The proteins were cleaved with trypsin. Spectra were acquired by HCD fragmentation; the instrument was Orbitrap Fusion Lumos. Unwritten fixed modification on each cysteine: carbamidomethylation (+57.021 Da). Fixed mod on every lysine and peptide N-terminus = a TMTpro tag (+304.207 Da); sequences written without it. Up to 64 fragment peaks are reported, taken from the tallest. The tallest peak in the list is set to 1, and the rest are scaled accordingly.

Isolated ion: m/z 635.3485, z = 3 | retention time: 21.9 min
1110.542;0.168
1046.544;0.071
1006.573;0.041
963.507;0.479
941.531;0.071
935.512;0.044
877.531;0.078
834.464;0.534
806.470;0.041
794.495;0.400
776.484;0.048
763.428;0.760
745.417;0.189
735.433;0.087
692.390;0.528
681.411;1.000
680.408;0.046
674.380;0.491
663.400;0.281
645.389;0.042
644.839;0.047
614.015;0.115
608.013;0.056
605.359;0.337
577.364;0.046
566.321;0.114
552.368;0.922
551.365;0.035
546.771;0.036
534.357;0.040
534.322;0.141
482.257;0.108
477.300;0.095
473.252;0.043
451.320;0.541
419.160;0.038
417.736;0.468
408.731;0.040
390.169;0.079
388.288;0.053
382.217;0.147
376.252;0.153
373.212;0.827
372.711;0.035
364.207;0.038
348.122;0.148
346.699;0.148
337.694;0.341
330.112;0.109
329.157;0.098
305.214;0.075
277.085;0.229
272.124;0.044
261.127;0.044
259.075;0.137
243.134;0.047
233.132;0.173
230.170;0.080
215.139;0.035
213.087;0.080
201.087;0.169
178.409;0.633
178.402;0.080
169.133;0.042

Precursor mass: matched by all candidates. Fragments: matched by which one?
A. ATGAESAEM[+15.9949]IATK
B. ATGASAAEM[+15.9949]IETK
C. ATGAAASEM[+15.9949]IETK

ATGASAAEM[+15.9949]IETK (B). b and y ions matched in the spectrum: 6 for A, 14 for B and 12 for C.

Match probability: 99%
What each peak is: 451.32 (y1) | 552.37 (y2) | 681.41 (y3) | 794.50 (y4) | 941.53 (y5) | 376.25 (b1) | 477.30 (b2) | 534.32 (b3) | 605.36 (b4) | 692.39 (b5) | 763.43 (b6) | 834.46 (b7) | 963.51 (b8) | 1110.54 (b9) | 534.36 (y2-H2O) | 663.40 (y3-H2O) | 776.48 (y4-H2O) | 877.53 (y5-CH4SO) | 1006.57 (y6-CH4SO) | 674.38 (b5-H2O) | 745.42 (b6-H2O) | 1046.54 (b9-CH4SO) | 577.36 (a4) | 735.43 (a6) | 806.47 (a7) | 935.51 (a8) | 614.02 (precursor-CH4SO+++) | 201.09 (internal AE) | 215.14 (internal IE-CO) | 233.13 (internal M[+15.9949]I-CO) | 243.13 (internal IE) | 259.08 (internal EM[+15.9949]-H2O) | 261.13 (internal M[+15.9949]I) | 272.12 (internal AAE) | 277.09 (internal EM[+15.9949]) | 330.11 (internal AEM[+15.9949]-H2O) | 348.12 (internal AEM[+15.9949]) | 390.17 (internal EM[+15.9949]I) | 419.16 (internal AAEM[+15.9949]) | 305.21 (tag ion)